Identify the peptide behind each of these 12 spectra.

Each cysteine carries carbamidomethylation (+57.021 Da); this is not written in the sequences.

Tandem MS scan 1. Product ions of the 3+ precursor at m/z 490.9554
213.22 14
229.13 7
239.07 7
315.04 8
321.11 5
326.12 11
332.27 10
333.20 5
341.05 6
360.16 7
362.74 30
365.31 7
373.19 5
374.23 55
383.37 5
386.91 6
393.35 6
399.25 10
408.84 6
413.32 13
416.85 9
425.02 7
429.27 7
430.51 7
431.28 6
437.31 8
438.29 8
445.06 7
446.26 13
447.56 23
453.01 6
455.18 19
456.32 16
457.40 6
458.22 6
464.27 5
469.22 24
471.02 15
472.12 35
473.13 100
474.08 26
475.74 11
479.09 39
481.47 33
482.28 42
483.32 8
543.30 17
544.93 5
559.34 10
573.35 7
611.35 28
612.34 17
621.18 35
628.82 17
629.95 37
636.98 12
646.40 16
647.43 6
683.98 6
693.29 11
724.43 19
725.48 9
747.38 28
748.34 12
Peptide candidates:
* LVLGDIITSLNGQK (prob. 0.99)
Monoisotopic mass: 1469.8453 Da
Measured neutral mass: 1469.844 Da
Peak annotations:
m/z 332.27: y3
m/z 446.26: y4
m/z 559.34: y5
m/z 646.40: y6
m/z 747.38: y7
m/z 374.23: y7^2
m/z 544.93: y10^2
m/z 573.35: y11^2
m/z 629.95: y12^2
m/z 213.22: b2
m/z 383.37: b4
m/z 611.35: b6
m/z 724.43: b7
m/z 362.74: b7^2
m/z 413.32: b8^2
m/z 647.43: y6 iso1
m/z 725.48: b7 iso1
m/z 748.34: y7 iso1

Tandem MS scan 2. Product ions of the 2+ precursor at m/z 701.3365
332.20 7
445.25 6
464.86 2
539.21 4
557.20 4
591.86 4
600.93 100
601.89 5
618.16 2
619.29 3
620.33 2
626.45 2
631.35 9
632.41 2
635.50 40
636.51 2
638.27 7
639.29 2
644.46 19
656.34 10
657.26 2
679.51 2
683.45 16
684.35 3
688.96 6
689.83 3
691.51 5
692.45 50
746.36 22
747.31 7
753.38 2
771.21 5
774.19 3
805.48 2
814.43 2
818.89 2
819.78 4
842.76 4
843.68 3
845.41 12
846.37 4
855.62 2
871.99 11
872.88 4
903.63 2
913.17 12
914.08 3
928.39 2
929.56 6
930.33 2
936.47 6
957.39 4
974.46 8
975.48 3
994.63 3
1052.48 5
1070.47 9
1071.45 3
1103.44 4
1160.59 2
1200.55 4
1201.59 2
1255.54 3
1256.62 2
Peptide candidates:
* GGSPEEVDWLGQK (prob. 0.99)
Monoisotopic mass: 1400.6572 Da
Measured neutral mass: 1400.658 Da
Peak annotations:
m/z 332.20: y3
m/z 445.25: y4
m/z 631.35: y5
m/z 746.36: y6
m/z 845.41: y7
m/z 974.46: y8
m/z 1103.44: y9
m/z 1200.55: y10
m/z 600.93: y10^2
m/z 644.46: y11^2
m/z 557.20: b6
m/z 656.34: b7
m/z 771.21: b8
m/z 957.39: b9
m/z 1070.47: b10
m/z 1255.54: b12
m/z 635.50: y11-18^2
m/z 539.21: b6-18
m/z 638.27: b7-18
m/z 753.38: b8-18
m/z 1052.48: b10-18
m/z 692.45: precursor-18^2
m/z 632.41: y5 iso1
m/z 639.29: b7-18 iso1
m/z 657.26: b7 iso1
m/z 747.31: y6 iso1
m/z 846.37: y7 iso1
m/z 975.48: y8 iso1
m/z 1071.45: b10 iso1
m/z 1201.59: y10 iso1
m/z 1256.62: b12 iso1

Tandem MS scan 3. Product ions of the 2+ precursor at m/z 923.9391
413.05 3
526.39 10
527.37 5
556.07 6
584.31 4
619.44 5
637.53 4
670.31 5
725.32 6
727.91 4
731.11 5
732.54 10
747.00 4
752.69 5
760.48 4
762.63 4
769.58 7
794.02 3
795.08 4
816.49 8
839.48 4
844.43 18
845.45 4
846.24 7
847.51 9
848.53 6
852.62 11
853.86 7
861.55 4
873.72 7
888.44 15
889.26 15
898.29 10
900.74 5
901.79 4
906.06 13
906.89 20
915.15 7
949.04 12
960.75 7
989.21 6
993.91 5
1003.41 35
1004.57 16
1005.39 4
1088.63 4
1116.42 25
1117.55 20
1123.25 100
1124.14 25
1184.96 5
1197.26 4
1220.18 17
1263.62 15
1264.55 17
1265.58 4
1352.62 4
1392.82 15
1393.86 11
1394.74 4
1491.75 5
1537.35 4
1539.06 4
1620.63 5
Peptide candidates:
* LLEVEFLDYDDGQYK (prob. 0.99)
Monoisotopic mass: 1845.8673 Da
Measured neutral mass: 1845.864 Da
Peak annotations:
m/z 725.32: y6
m/z 888.44: y7
m/z 1003.41: y8
m/z 1116.42: y9
m/z 1263.62: y10
m/z 1392.82: y11
m/z 1491.75: y12
m/z 1620.63: y13
m/z 584.31: b5
m/z 844.43: b7
m/z 1352.62: b11
m/z 816.49: a7
m/z 915.15: precursor-18^2
m/z 845.45: b7 iso1
m/z 1004.57: y8 iso1
m/z 1117.55: y9 iso1
m/z 1393.86: y11 iso1

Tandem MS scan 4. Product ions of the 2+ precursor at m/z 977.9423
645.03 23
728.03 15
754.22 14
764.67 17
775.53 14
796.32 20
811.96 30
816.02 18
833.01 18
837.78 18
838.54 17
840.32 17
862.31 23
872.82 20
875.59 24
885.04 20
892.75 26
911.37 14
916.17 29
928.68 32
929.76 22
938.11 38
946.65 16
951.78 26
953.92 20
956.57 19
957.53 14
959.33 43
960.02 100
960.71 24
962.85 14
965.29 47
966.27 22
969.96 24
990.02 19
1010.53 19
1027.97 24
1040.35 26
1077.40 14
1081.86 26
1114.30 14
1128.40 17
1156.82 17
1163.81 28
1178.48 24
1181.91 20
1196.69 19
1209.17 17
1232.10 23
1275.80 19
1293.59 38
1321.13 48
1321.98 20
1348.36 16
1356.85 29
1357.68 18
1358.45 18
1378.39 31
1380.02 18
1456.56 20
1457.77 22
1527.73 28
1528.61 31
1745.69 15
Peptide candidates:
* WAGLAYDTSDDQQDITR (prob. 0.99)
Monoisotopic mass: 1953.8704 Da
Measured neutral mass: 1953.870 Da
Peak annotations:
m/z 875.59: y7
m/z 1077.40: y9
m/z 1178.48: y10
m/z 1293.59: y11
m/z 1456.56: y12
m/z 1527.73: y13
m/z 885.04: y16^2
m/z 965.29: b9
m/z 811.96: y14-18^2
m/z 966.27: b9 iso1
m/z 1528.61: y13 iso1

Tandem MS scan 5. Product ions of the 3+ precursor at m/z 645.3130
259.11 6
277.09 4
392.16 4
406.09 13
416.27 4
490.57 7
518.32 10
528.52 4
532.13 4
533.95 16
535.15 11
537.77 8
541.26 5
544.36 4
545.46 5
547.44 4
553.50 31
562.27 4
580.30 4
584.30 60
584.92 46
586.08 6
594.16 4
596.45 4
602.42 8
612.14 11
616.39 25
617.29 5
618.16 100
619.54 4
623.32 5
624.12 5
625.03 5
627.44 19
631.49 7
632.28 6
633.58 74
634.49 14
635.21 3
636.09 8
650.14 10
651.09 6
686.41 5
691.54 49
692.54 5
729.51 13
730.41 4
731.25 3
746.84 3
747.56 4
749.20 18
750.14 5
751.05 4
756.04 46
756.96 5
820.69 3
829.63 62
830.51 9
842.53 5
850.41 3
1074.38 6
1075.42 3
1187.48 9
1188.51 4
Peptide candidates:
* EM[Oxidation]M[Oxidation]EDVTSHLLAEGVLK (prob. 0.99)
Monoisotopic mass: 1932.9173 Da
Measured neutral mass: 1932.917 Da
Peak annotations:
m/z 416.27: y4
m/z 545.46: y5
m/z 616.39: y6
m/z 729.51: y7
m/z 842.53: y8
m/z 490.57: y9^2
m/z 533.95: y10^2
m/z 584.30: y11^2
m/z 633.58: y12^2
m/z 691.54: y13^2
m/z 756.04: y14^2
m/z 829.63: y15^2
m/z 553.50: y15^3
m/z 602.42: y16^3
m/z 277.09: b2
m/z 259.11: b2-18
m/z 406.09: b3-18
m/z 650.14: b5-18
m/z 749.20: b6-18
m/z 850.41: b7-18
m/z 537.77: b9-18^2
m/z 1187.48: b10-18
m/z 617.29: y6 iso1
m/z 730.41: y7 iso1
m/z 750.14: b6-18 iso1
m/z 1188.51: b10-18 iso1

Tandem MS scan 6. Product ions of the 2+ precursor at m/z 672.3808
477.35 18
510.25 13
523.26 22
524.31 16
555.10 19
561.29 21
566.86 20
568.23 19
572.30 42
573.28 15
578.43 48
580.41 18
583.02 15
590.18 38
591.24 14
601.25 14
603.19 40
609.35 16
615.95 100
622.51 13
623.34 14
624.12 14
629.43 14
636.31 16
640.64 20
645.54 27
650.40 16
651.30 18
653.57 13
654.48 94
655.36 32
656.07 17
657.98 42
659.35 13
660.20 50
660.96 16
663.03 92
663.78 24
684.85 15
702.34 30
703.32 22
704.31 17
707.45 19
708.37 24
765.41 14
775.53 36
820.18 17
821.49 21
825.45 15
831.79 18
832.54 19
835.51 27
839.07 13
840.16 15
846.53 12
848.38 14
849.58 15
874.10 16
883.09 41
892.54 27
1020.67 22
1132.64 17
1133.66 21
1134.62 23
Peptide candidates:
* IPLQALFLEDGK (prob. 0.99)
Monoisotopic mass: 1342.7497 Da
Measured neutral mass: 1342.747 Da
Peak annotations:
m/z 561.29: y5
m/z 708.37: y6
m/z 821.49: y7
m/z 892.54: y8
m/z 1020.67: y9
m/z 1133.66: y10
m/z 615.95: y11^2
m/z 523.26: b5

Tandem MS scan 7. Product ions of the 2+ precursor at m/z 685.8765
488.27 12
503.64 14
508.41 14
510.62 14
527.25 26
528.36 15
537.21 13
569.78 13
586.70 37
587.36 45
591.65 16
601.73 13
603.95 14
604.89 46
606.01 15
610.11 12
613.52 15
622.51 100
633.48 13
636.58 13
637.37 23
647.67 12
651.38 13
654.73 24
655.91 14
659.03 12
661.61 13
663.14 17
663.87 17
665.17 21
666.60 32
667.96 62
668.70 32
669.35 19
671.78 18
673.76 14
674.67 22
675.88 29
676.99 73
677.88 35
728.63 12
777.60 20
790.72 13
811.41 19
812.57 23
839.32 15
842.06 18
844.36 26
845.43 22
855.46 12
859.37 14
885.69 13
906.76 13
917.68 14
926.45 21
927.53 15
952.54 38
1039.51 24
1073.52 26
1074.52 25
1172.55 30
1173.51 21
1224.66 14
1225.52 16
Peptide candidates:
* VVVFDFHPSPVK (prob. 0.99)
Monoisotopic mass: 1369.7394 Da
Measured neutral mass: 1369.738 Da
Peak annotations:
m/z 527.25: y5
m/z 811.41: y7
m/z 926.45: y8
m/z 1073.52: y9
m/z 537.21: y9^2
m/z 1172.55: y10
m/z 586.70: y10^2
m/z 844.36: b7
m/z 1224.66: b11
m/z 676.99: precursor-18^2
m/z 927.53: y8 iso1
m/z 1173.51: y10 iso1

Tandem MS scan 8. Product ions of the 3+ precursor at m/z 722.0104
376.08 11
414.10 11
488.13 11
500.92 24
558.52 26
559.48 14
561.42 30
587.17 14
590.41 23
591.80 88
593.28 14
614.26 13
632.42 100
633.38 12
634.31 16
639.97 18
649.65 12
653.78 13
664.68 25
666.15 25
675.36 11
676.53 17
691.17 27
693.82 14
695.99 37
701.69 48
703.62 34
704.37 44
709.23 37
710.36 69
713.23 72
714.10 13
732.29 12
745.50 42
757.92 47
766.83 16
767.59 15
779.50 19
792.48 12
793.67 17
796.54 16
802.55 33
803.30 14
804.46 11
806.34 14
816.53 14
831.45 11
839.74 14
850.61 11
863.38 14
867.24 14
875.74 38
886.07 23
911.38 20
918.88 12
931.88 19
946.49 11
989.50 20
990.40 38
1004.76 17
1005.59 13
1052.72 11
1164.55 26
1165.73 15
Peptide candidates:
* SVDLAEHPAEDPSAIAEEQR (prob. 0.99)
Monoisotopic mass: 2163.0080 Da
Measured neutral mass: 2163.009 Da
Peak annotations:
m/z 561.42: y4
m/z 632.42: y5
m/z 745.50: y6
m/z 816.53: y7
m/z 558.52: y10^2
m/z 875.74: y16^2
m/z 989.50: y18^2
m/z 1164.55: b11
m/z 710.36: b14^2
m/z 802.55: b16^2
m/z 867.24: b17^2
m/z 701.69: b14-18^2
m/z 757.92: b15-18^2
m/z 793.67: b16-18^2
m/z 931.88: b18^2 or y17^2
m/z 633.38: y5 iso1
m/z 1165.73: b11 iso1

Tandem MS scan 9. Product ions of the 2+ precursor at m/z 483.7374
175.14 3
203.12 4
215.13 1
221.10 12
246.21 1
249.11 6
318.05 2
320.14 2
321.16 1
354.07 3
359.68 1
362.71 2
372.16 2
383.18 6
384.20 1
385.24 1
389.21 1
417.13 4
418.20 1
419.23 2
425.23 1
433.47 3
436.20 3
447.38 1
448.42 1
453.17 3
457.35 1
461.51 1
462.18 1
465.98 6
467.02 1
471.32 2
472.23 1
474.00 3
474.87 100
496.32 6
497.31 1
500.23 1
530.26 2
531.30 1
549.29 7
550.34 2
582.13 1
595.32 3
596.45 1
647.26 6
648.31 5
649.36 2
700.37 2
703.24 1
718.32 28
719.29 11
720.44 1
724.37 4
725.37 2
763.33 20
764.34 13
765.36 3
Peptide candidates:
* TFAFDHTK (prob. 0.99)
Monoisotopic mass: 965.4607 Da
Measured neutral mass: 965.460 Da
Peak annotations:
m/z 647.26: y5
m/z 718.32: y6
m/z 249.11: b2
m/z 320.14: b3
m/z 221.10: a2
m/z 474.87: precursor-18^2

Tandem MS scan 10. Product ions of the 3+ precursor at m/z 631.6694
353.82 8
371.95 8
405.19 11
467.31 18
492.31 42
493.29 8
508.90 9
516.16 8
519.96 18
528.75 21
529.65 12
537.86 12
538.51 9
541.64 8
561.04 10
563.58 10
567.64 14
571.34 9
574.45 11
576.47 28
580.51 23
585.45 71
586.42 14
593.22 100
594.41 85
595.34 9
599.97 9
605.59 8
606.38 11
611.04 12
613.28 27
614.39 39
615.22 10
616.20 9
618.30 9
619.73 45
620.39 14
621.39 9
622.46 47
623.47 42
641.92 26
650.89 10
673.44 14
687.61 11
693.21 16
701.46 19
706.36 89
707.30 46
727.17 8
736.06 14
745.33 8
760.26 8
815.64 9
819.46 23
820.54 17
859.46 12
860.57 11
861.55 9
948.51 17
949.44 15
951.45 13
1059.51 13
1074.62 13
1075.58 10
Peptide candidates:
* IKDGTGSTVGGTIITSTER (prob. 0.90)
Monoisotopic mass: 1891.9851 Da
Measured neutral mass: 1891.986 Da
Peak annotations:
m/z 405.19: y3
m/z 492.31: y4
m/z 593.22: y5
m/z 706.36: y6
m/z 819.46: y7
m/z 567.64: y11^2
m/z 859.46: b9
m/z 1074.62: b12
m/z 537.86: b12^2
m/z 650.89: b14^2
m/z 701.46: b15^2
m/z 745.33: b16^2
m/z 585.45: b13-18^2
m/z 493.29: y4 iso1
m/z 707.30: y6 iso1
m/z 1075.58: b12 iso1

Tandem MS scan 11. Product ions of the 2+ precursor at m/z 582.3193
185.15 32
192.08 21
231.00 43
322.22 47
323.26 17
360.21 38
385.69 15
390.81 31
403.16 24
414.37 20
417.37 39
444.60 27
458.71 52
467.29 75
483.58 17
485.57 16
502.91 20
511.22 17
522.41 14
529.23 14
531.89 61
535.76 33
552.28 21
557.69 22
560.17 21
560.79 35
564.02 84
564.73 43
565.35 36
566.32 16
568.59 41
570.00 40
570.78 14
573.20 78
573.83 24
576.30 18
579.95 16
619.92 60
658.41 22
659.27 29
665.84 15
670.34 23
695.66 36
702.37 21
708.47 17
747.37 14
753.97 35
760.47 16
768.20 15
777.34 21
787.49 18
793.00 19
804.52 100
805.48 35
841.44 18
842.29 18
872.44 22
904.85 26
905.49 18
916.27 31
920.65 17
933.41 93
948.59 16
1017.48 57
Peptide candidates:
* TEEGKPYVLK (prob. 0.99)
Monoisotopic mass: 1162.6234 Da
Measured neutral mass: 1162.624 Da
Peak annotations:
m/z 522.41: y4
m/z 747.37: y6
m/z 804.52: y7
m/z 933.41: y8
m/z 467.29: y8^2
m/z 531.89: y9^2
m/z 231.00: b2
m/z 360.21: b3
m/z 417.37: b4
m/z 1017.48: b9
m/z 787.49: y7-17 or b7-18
m/z 573.20: precursor-18^2

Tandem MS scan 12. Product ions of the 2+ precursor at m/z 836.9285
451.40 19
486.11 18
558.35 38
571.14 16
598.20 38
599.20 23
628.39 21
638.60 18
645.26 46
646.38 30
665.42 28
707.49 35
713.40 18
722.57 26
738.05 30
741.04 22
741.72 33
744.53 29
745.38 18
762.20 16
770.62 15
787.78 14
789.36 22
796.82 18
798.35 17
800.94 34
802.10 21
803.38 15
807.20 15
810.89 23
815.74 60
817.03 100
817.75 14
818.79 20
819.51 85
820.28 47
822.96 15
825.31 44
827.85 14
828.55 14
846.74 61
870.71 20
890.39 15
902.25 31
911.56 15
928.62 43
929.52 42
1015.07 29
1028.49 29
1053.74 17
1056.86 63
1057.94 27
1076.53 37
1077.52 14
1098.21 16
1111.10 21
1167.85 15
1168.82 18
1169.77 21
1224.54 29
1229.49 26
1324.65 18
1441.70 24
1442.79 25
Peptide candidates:
* EDGSDIQLAVSNLVGR (prob. 0.99)
Monoisotopic mass: 1671.8428 Da
Measured neutral mass: 1671.842 Da
Peak annotations:
m/z 558.35: y5
m/z 645.26: y6
m/z 744.53: y7
m/z 815.74: y8
m/z 928.62: y9
m/z 1056.86: y10
m/z 1169.77: y11
m/z 1028.49: b10
m/z 1229.49: b12
m/z 1441.70: b14
m/z 628.39: y6-17
m/z 486.11: b5-18
m/z 1324.65: b13-18
m/z 911.56: b9-18 or y9-17
m/z 827.85: precursor-18^2
m/z 1057.94: y10 iso1
m/z 1442.79: b14 iso1

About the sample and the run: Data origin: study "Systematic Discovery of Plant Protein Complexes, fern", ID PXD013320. Species sampled: Ceratopteris richardii. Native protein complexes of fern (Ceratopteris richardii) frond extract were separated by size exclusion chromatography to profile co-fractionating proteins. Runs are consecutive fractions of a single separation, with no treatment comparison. The enzyme used for digestion was trypsin. The instrument in this experiment was Orbitrap Fusion. Expect fragment mass errors of up to 0.5 m/z.